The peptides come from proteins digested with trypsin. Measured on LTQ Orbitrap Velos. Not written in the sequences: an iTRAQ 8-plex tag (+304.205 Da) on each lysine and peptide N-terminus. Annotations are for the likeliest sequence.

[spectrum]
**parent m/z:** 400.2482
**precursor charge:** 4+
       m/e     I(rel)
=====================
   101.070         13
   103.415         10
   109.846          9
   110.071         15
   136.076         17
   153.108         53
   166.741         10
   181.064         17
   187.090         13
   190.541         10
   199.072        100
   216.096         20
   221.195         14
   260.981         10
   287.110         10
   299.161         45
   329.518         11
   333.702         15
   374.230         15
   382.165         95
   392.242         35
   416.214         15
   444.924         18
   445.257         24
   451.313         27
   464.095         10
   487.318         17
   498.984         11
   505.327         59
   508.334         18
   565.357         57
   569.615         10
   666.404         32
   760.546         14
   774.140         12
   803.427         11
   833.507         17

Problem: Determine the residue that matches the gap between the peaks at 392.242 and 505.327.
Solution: Gap 113.085: leucine or isoleucine (L/I), residue mass 113.084.

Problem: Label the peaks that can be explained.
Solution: 451.31 -> y1 +K, 508.33 -> y2 +G, 565.36 -> y3 +G, 666.40 -> y4 +T, 333.70 -> y4++, 392.24 -> b1 +S, 505.33 -> b2 +I, 833.51 -> b5 +ISQ, 374.23 -> y5-H2O++, 487.32 -> b2-H2O, 216.10 -> int. TGG, 416.21 -> int. SQVT, 101.07 -> immonium Q

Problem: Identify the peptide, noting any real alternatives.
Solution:
1. SIISQVTGGK [99%]